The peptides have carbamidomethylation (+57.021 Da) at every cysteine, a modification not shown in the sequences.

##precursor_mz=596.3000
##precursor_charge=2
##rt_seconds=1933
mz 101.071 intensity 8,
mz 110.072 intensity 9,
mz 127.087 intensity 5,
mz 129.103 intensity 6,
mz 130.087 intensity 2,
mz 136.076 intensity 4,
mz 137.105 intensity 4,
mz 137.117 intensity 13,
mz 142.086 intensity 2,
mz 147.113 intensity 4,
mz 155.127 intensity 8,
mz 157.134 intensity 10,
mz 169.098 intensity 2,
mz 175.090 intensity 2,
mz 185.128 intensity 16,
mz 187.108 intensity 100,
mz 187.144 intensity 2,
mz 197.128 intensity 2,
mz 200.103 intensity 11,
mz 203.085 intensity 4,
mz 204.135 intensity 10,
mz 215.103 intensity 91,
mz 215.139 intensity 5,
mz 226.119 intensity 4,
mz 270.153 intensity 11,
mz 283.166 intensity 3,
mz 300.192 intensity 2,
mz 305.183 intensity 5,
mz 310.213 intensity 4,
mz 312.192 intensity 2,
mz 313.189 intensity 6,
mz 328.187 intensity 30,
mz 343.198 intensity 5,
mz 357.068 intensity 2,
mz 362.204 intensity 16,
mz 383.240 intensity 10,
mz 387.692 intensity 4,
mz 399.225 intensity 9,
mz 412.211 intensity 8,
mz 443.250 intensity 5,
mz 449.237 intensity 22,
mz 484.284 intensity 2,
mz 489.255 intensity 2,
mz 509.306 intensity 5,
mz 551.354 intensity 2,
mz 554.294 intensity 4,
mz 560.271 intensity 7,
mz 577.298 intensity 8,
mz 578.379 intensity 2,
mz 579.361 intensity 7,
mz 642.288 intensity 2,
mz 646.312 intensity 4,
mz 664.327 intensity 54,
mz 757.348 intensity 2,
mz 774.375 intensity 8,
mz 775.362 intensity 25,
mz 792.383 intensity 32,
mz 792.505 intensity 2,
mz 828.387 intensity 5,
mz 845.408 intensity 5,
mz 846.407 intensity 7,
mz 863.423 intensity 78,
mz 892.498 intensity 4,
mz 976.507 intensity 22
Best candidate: DVIAQSQSGTGK as its M+1 isotope (good)
PTMs: none; Molecular formula: C48H83N15O20; Calculated mass: 1189.5939 Da; Source protein: Eukaryotic initiation factor 4A-III (EIF4A3, P38919); Location: 77-88; Species: Homo sapiens
Peak identities:
| m/z | ion |
|---|---|
| 101.071 | immonium Q |
| 129.103 | y1-H2O |
| 130.087 | y1-NH3 |
| 147.113 | y1 |
| 157.134 | internal-IA-CO |
| 185.128 | internal-IA |
| 187.108 | a2 |
| 200.103 | internal-AQ |
| 204.135 | y2 |
| 215.103 | b2 |
| 300.192 | a3 |
| 305.183 | y3 |
| 313.189 | internal-IAQ |
| 328.187 | b3 |
| 362.204 | y4 |
| 387.692 | y8-H2O++ |
| 399.225 | b4 |
| 449.237 | y5 |
| 560.271 | y6-NH3 |
| 577.298 | y6 |
| 646.312 | y7-H2O |
| 664.327 | y7 |
| 774.375 | y8-H2O |
| 775.362 | y8-NH3 |
| 792.383 | y8 |
| 845.408 | y9-H2O |
| 846.407 | y9-H2O iso1 |
| 863.423 | y9 |
| 976.507 | y10 |

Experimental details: The origin of the sample is Homo sapiens. The protease here was trypsin. Fragmentation was done with HCD.